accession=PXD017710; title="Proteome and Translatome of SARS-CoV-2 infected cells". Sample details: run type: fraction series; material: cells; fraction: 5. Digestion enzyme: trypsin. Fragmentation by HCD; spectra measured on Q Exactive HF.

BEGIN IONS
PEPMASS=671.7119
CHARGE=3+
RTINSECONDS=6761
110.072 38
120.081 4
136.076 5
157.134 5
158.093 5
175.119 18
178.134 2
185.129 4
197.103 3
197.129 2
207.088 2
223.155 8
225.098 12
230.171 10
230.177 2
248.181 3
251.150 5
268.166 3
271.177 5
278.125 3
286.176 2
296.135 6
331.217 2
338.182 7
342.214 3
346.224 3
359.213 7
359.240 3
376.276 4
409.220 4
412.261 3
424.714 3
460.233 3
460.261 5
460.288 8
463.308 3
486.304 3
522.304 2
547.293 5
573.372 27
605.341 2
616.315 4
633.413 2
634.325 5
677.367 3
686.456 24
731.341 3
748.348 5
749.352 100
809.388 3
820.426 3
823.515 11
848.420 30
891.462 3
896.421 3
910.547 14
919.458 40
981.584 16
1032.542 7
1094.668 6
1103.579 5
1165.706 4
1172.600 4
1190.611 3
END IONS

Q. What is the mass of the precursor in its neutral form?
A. A neutral mass of 2012.114 Da follows from (m/z − 1.00728) × 3.

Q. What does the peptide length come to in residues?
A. 17 residues long.

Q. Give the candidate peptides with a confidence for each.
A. [TMT6plex]-ETSSDVALASHILTALR
Probability correct: 99%

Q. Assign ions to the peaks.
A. imm. H at 110.072; internal AL-CO at 157.134; y1-NH3 at 158.093; y1 at 175.119; internal AL at 185.129; internal SH-CO at 197.103; internal SH-H2O at 207.088; internal HI-CO at 223.155; internal SH at 225.098; tag ion at 230.171; internal HI at 251.150; internal LTA-H2O at 268.166; y2-NH3 at 271.177; internal ASH-H2O at 278.125; internal LTA at 286.176; internal ASH at 296.135; a1 at 331.217; internal SHI at 338.182; y3-NH3 at 342.214; b1 at 359.213; y3 at 359.240; internal LASH at 409.220; y7 2+ at 412.261; b2 at 460.261; y4 at 460.288; b3 at 547.293; y5 at 573.372; b4-H2O at 616.315; b4 at 634.325; y6 at 686.456; b5-H2O at 731.341; b5 at 749.352; a6 at 820.426; y7 at 823.515; b6 at 848.420; a7 at 891.462; y8 at 910.547; b7 at 919.458; y9 at 981.584; b8 at 1032.542; y10 at 1094.668; b9 at 1103.579; y11 at 1165.706; b10-H2O at 1172.600; b10 at 1190.611

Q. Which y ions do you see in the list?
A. y1, y3, y4, y5, y6, y7, y8, y9, y10 and y11.

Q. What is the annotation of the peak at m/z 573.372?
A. For m/z 573.372, the assignment is y5: the last 5 residues (LTALR), charge 1+.